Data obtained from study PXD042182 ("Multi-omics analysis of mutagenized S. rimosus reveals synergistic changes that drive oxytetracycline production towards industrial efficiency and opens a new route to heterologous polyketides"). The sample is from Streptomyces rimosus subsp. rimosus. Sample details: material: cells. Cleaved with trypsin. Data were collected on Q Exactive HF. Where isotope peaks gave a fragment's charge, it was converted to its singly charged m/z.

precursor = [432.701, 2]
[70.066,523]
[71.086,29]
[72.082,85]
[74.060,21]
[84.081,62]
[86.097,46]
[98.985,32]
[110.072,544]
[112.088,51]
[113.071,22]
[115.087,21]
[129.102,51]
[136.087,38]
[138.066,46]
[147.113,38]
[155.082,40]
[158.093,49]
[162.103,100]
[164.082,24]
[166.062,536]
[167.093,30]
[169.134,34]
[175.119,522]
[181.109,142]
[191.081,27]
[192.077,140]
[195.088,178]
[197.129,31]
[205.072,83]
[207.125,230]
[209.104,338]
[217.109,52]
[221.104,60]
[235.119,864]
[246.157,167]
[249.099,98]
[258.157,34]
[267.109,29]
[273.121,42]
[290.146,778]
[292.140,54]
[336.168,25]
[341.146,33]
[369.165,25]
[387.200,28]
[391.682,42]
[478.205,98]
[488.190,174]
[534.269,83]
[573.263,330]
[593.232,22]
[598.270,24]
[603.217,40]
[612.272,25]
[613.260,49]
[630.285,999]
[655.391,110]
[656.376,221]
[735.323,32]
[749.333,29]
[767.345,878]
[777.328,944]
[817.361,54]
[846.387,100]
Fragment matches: 175.119 y1, 290.146 y2, 573.263 y5, 630.285 y6, 767.345 y7, 235.119 b2, 292.140 b3, 158.093 y1-17, 273.121 y2-17, 612.272 y6-18, 613.260 y6-17, 749.333 y7-18, 217.109 b2-18, 207.125 a2, 155.082 int GP, 167.093 int HG-28, 195.088 int HG, 341.146 int GPAD, 70.066 imm. P, 110.072 imm. H, 112.088 imm. R-17
Likeliest peptide: PHGPADDR (98%)
PTMs: none; Elemental formula: C35H53N13O13; Theoretical neutral mass: 863.3886 Da; Share of listed intensity explained: 59%; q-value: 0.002; Source protein: Formaldehyde dismutase (fdm1, A0ABY3YVS7); Position in protein: 149-156; Taxon: Streptomyces rimosus; Neutral mass: 863.387 Da; Cleavage: one end was not made by the enzyme